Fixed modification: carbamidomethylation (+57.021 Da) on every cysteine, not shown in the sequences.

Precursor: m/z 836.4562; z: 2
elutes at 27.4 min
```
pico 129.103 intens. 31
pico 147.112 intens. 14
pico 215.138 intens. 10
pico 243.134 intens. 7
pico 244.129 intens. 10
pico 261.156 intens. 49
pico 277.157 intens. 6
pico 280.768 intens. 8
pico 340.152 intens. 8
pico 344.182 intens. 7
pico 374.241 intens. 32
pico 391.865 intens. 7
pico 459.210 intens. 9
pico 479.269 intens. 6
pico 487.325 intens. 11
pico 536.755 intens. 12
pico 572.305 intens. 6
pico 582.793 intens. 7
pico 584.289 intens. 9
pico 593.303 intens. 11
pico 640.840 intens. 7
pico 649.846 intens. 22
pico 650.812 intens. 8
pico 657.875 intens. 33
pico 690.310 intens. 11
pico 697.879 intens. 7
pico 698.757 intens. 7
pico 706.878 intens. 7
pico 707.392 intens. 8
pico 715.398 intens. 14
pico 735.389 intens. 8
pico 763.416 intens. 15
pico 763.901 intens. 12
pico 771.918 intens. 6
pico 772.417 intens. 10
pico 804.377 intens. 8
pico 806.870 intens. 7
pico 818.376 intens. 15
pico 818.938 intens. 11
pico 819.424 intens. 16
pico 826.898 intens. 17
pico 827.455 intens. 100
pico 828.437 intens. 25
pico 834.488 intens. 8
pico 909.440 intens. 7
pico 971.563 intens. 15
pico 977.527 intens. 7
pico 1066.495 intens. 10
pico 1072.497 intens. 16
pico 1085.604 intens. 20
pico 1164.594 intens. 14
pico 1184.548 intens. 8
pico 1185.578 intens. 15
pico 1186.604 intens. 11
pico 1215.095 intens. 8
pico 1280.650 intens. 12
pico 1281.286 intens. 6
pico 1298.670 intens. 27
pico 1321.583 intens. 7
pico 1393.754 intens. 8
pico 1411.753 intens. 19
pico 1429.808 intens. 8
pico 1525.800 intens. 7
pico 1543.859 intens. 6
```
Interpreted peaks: 147.11: y(1); 261.16: y(2); 374.24: y(3); 487.33: y(4); 971.56: y(8); 1085.60: y(9); 657.88: y(11)^2; 1429.81: y(12); 715.40: y(12)^2; 243.13: b(2); 459.21: b(4); 909.44: b(8); 1072.50: b(9); 536.76: b(9)^2; 1185.58: b(10); 593.30: b(10)^2; 1298.67: b(11); 649.85: b(11)^2; 1411.75: b(12); 1525.80: b(13); 763.42: b(13)^2; 129.10: y(1)-H2O; 244.13: y(2)-NH3; 706.88: y(12)-NH3^2; 340.15: b(3)-H2O; 584.29: b(10)-H2O^2; 1280.65: b(11)-H2O; 640.84: b(11)-H2O^2; 1393.75: b(12)-H2O; 697.88: b(12)-NH3^2; 215.14: a(2); 827.46: parent-H2O^2; 277.16: int(YI)
Peptide call: EIDTKNHAYIIINK (confidence 0.99)
Modifications: none
Monoisotopic mass: 1670.8992 Da
Intensity explained: 66%
Measured neutral mass: 1670.898 Da
Residues the ladder does not order: E1-I2, H7-A8

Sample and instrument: The sample: run type: standard. Spectra were acquired by HCD fragmentation. Material: synthetic peptides.